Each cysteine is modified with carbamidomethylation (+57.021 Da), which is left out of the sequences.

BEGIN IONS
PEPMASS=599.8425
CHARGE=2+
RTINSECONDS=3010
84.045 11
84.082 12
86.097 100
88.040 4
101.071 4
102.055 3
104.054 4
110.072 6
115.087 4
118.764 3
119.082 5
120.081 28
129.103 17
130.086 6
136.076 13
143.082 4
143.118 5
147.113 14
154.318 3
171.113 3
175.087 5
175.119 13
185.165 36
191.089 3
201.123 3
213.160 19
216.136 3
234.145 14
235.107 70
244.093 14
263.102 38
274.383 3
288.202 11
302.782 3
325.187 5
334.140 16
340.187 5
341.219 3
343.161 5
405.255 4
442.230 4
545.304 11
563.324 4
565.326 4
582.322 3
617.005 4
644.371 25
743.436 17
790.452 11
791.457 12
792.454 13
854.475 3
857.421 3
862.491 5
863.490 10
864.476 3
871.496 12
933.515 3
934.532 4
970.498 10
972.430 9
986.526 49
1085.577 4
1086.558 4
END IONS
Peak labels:
| m/z | ion |
|---|---|
| 175.119 | y1+ +R |
| 288.202 | y2+ +L |
| 545.304 | y4+ +QE |
| 644.371 | y5+ +V |
| 743.436 | y6+ +V |
| 871.496 | y7+ +Q |
| 986.526 | y8+ +D |
| 213.160 | b2+ +IV |
| 854.475 | y7-NH3+ |
| 185.165 | a2+ |
| 244.093 | int DQ |
| 343.161 | int VDQ |
| 442.230 | int VDQV |
| 84.045 | Imm-E-H2O |
| 86.097 | Imm-L/I |
| 88.040 | Imm-D |
| 101.071 | Imm-Q |
| 102.055 | Imm-E |
Ranked matches:
#1 IVDQVVQELR (prob. 0.99)
Formula: C52H91N15O17
Calculated mass: 1197.6717 Da
Error: -1.1 ppm
Cleavages seen: 7 of 9
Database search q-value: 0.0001
Source protein: Peroxisomal ATPase PEX1 (Pex1, Q9Y090)
Measured neutral mass: 1197.670 Da
Order taken from the database: I1-V2, Q7-E8

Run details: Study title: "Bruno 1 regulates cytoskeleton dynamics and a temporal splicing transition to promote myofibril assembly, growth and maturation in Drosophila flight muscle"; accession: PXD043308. The material is from Drosophila melanogaster. Recorded for this sample: material: flight muscle. The digesting enzyme was trypsin. Acquisition details: instrument Q Exactive HF, fragmentation HCD.